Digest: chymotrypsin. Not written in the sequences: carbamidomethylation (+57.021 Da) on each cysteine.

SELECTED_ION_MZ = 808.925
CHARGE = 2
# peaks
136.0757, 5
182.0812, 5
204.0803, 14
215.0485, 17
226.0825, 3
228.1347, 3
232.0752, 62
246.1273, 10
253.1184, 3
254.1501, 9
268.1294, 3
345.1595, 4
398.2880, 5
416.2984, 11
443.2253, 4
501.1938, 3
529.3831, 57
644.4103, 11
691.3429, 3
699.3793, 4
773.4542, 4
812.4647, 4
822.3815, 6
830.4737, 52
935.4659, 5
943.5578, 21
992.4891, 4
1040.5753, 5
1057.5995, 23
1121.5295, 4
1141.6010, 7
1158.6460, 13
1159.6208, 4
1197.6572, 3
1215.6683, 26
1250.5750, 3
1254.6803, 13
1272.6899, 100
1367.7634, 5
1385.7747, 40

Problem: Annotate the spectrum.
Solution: [(416.30, "y3"), (529.38, "y4"), (644.41, "y5"), (773.45, "y6"), (830.47, "y7"), (943.56, "y8"), (1057.60, "y9"), (1158.65, "y10"), (1215.67, "y11"), (1272.69, "y12"), (1385.77, "y13"), (232.08, "b2"), (345.16, "b3"), (398.29, "y3-H2O"), (812.46, "y7-H2O"), (1040.58, "y9-NH3"), (1197.66, "y11-H2O"), (1254.68, "y12-H2O"), (1367.76, "y13-H2O"), (204.08, "a2"), (228.13, "internal NL")]

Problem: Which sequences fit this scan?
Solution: ACIGGTNLGEDIRKL
Posterior probability: 0.99

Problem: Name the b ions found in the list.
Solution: b2 and b3.

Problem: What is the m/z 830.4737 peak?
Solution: The annotation at m/z 830.4737 is y7, which stands for the last 7 residues (GEDIRKL), charge 1+.

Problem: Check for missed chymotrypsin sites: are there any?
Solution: Cleavage was missed after L8, for a total of 1.